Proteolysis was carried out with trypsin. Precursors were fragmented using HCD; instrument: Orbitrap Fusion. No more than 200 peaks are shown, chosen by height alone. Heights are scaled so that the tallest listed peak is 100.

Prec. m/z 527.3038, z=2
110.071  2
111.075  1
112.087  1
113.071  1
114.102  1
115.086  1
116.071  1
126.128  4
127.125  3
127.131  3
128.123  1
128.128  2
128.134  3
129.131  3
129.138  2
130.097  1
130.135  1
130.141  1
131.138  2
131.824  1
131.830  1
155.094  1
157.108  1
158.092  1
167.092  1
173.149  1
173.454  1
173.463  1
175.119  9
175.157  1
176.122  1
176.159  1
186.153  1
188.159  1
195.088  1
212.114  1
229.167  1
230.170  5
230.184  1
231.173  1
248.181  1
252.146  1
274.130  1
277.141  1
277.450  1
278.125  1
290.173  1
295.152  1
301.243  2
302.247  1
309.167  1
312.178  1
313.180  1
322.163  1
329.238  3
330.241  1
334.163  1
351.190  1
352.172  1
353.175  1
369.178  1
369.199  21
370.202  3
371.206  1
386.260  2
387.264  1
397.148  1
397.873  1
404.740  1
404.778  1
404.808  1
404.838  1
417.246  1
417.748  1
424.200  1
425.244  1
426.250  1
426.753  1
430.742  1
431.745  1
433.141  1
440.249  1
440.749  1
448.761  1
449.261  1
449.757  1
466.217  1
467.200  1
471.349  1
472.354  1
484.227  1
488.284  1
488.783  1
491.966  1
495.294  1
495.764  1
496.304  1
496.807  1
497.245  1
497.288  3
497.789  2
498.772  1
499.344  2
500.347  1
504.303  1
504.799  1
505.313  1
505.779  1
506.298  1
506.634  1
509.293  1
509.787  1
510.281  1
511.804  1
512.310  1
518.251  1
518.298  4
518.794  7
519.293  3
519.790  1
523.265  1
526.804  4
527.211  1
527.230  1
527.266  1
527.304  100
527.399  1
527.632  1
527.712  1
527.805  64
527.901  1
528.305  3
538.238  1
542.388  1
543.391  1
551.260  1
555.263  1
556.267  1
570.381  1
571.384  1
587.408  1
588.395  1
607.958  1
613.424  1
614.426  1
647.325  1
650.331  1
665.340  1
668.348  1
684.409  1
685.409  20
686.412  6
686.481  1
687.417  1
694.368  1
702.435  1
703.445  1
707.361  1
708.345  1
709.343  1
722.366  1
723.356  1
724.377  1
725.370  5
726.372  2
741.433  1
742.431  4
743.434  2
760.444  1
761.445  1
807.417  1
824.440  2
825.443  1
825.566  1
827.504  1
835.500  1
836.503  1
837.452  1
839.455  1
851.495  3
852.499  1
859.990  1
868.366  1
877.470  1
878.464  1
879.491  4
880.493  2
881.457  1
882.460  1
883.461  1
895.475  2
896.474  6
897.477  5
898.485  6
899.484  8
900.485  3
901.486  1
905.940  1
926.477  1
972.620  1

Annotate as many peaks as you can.
527.30 precursor++, 369.20 y3, 685.41 b5, 175.12 y1, 518.79 precursor-NH3++, 686.41 b5 isotope, 725.37 y7, 230.17 cleaved tag, 742.43 b6, 518.30 precursor-H2O++, 126.13 reporter, 879.49 b7, 128.13 reporter, 127.13 reporter, 519.29 precursor-NH3++ isotope, 370.20 y3 isotope, 329.24 b1, 127.13 reporter, 129.13 reporter, 851.50 a7, 301.24 a1, 499.34 b3, 129.14 reporter, 726.37 y7 isotope, 128.13 reporter, 110.07 Imm-H, 880.49 b7 isotope, 131.14 reporter, 386.26 b2, 743.43 b6 isotope, 130.14 reporter, 570.38 b4, 130.14 reporter, 852.50 a7 isotope, 352.17 y3-NH3, 555.26 y5, 471.35 a3, 440.25 b7++, 312.18 y2, 158.09 y1-NH3, 195.09 int. GH, 176.12 y1 isotope, 571.38 b4 isotope, 112.09 Imm-R-NH3, 668.35 y6, 295.15 y2-NH3, 440.75 b7++ isotope, 500.35 b3 isotope, 484.23 y4, 708.35 y7-NH3, 157.11 y1-H2O, 231.17 cleaved tag isotope, 467.20 y4-NH3, 330.24 b1 isotope, 707.36 y7-H2O, 302.25 a1 isotope, 472.35 a3 isotope, 466.22 y4-H2O, 167.09 int. GH-CO, 556.27 y5 isotope, 351.19 y3-H2O, 313.18 y2 isotope, 542.39 a4, 353.18 y3-NH3 isotope, 538.24 y5-NH3, 687.42 b5 2nd isotope, 709.34 y7-NH3 isotope, 387.26 b2 isotope, 519.79 precursor-NH3++ 2nd isotope, 650.33 y6-H2O, 371.21 y3 2nd isotope, 111.08 Imm-H isotope, 128.12 reporter, 543.39 a4 isotope

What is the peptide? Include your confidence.
(tmt)-VGIADGHR 99%